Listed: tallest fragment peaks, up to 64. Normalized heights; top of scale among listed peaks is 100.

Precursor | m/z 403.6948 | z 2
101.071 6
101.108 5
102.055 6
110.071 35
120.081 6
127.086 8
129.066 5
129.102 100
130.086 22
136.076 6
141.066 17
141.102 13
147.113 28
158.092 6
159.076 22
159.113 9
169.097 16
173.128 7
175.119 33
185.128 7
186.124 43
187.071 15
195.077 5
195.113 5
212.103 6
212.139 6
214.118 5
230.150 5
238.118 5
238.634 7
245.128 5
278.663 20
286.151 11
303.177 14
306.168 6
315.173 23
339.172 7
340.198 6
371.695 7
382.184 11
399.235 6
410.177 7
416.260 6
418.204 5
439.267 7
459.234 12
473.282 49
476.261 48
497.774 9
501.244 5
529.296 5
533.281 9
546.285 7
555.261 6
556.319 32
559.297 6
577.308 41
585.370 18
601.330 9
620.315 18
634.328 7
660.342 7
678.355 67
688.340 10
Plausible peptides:
1) GEM(ox)GLQR	secure
Modified residues: oxidation on M3
Calculated mass: 805.3752 Da
Mass error: -0.2 ppm
Intensity explained: 24%
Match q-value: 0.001
From protein: Peptide-N(4)-(N-acetyl-beta-glucosaminyl)asparagine amidase (NGLY1, Q96IV0)
Residues: 470-476
Species: Homo sapiens
Order not shown by the fragments: G1-E2
Annotation: y4 = 473.282; y1 = 175.119; y5-CH4SO = 556.319; a2 = 159.076; y5 = 620.315; b2 = 187.071; y2 = 303.177; y2-NH3 = 286.151; precursor-CH4SO^2 = 371.695; Imm-E = 102.055; Imm-Q = 101.071; y3 = 416.260; y3-NH3 = 399.235; y1-NH3 = 158.092

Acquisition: This one is from Homo sapiens. Experimental condition: material: right atrium biopsy; clinical group: mitral valve regurgitation; fraction: 12. Digestion enzyme: trypsin. Peptides were fragmented with HCD and the spectra were recorded on Q Exactive.